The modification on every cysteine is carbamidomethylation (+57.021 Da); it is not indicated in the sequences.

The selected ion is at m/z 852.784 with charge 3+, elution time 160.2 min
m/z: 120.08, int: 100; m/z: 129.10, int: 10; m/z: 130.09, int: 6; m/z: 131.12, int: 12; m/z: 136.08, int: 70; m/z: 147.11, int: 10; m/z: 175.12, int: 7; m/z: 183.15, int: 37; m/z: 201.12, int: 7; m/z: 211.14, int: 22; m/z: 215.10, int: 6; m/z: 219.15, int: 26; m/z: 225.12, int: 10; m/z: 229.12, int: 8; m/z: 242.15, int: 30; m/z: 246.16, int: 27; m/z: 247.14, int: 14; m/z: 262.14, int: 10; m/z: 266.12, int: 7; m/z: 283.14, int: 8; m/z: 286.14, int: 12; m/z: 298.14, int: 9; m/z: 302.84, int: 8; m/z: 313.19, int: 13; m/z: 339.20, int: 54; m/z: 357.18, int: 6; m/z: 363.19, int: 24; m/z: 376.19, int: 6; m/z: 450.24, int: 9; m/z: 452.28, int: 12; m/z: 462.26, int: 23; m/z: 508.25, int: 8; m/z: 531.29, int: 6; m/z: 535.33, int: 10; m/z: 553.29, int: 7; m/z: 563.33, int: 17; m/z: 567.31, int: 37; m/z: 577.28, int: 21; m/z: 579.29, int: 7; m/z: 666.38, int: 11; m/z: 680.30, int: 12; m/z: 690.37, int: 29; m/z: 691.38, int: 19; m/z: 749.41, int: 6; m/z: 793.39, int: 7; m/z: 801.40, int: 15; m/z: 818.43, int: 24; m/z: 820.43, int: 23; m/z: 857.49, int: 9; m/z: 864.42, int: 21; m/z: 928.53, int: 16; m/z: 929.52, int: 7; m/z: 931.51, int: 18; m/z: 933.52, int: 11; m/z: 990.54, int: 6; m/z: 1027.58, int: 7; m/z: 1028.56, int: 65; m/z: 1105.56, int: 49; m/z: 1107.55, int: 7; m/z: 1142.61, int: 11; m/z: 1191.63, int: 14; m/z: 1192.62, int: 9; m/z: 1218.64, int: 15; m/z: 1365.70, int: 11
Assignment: LQALHQELGDLFYPLQLDVTDK
Posterior probability: 99%
Other contenders: n/a
Modifications: none; Formula: C117H182N28O36; Calculated monoisotopic mass: 2555.3272 Da; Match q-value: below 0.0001; Organism: Proteus mirabilis; Measured neutral mass: 2555.330 Da
Ions assigned:
imm(F)	120.08
imm(Y)	136.08
y9	1028.56
int PLQ	339.20
b10	1105.56
int PL-CO	183.15
int PLQLD	567.31
b2	242.15
y6	690.37
y7	818.43
y3	363.19
b7	820.43
y4	462.26
int PL	211.14
y5	577.28
b6	691.38
y8	931.51
b5	563.33
b11	1218.64
y7-NH3	801.40
y10	1191.63
b3	313.19
int LGD	286.14
int PLQL	452.28
int PLQLDV	666.38
b12	1365.70
b8	933.52
y1	147.11
b2-NH3	225.12
y2	262.14
a5	535.33
y1-H2O	129.10
int QALH	450.24
int LHQE	508.25
int DL	229.12
b10++	553.29
int VT	201.12
int HQ	266.12
y1-NH3	130.09
int QLD	357.18
b9	990.54
int DV	215.10
Likely co-fragmented peptide: FVESVDVAVNLGIDAR [z=2] - y1 175.12, y2 246.16, b2 247.14, b3 376.19, y5 531.29, y8 857.49, y11 1142.61

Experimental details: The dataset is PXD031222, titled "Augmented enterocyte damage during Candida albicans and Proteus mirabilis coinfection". Species in the dataset: Candida albicans and Proteus mirabilis HI4320. Proteolytic enzyme: trypsin. Acquired on Q Exactive HF.